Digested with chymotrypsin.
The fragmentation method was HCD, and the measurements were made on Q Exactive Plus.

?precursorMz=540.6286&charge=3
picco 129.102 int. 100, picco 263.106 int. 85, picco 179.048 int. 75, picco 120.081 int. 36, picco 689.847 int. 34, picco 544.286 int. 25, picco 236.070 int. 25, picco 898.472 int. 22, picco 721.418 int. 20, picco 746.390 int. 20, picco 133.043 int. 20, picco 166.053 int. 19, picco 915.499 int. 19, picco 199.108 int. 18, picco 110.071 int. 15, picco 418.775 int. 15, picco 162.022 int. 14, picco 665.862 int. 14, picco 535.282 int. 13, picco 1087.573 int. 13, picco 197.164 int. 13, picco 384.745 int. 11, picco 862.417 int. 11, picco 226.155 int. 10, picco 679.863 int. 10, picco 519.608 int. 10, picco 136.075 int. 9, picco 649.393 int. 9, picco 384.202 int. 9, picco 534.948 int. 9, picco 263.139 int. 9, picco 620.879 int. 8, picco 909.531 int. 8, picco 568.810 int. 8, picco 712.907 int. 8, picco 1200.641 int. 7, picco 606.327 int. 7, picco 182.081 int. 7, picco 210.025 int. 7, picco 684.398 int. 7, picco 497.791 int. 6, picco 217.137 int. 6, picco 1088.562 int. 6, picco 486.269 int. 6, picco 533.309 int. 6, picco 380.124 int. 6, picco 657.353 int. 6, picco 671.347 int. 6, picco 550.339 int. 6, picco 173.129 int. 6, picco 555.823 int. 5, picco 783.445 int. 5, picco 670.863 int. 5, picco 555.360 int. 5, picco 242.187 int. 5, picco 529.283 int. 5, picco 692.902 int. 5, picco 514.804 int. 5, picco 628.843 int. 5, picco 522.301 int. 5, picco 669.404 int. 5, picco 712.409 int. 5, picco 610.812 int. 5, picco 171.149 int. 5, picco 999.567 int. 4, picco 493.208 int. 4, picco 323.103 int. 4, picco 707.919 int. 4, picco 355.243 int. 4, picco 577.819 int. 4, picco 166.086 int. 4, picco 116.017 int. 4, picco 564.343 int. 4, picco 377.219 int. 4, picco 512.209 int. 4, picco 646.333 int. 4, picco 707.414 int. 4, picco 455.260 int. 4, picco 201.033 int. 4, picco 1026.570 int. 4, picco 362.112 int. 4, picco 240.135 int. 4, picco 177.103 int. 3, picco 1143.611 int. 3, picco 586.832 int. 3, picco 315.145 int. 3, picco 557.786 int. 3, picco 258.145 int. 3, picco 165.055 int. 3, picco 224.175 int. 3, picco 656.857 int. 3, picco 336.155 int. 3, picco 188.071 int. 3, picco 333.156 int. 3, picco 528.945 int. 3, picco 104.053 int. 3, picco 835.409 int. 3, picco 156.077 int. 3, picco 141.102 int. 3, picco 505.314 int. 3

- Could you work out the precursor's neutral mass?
  Evaluating 3 × (m/z − 1.00728) gives 1618.864 Da.

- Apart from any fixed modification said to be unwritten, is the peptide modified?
  Yes - carbamidomethylation on C15.

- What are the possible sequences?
  1. KISGFPKNRVIGSGC[+57.0215] (98%)

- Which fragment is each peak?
  y1	179.05
y2	236.07
y3	323.10
y4	380.12
y5	493.21
y8	862.42
y10	1087.57
y10++	544.29
y12++	646.33
y13++	689.85
y14++	746.39
b2	242.19
b5	533.31
b9++	514.80
b10++	564.34
b11++	620.88
b12++	649.39
b13++	692.90
b14++	721.42
y4-H2O	362.11
y10-H2O++	535.28
b2-H2O	224.18
b10-NH3++	555.82
b13-NH3++	684.40
b14-H2O++	712.41
b14-NH3++	712.91
a5	505.31
prec-NH3+++	534.95
internal-ISG-H2O	240.14
internal-ISG	258.15
imm(F)	120.08
imm(C(cam))	133.04

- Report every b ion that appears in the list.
  b2, b5, b9, b10, b11, b12, b13 and b14.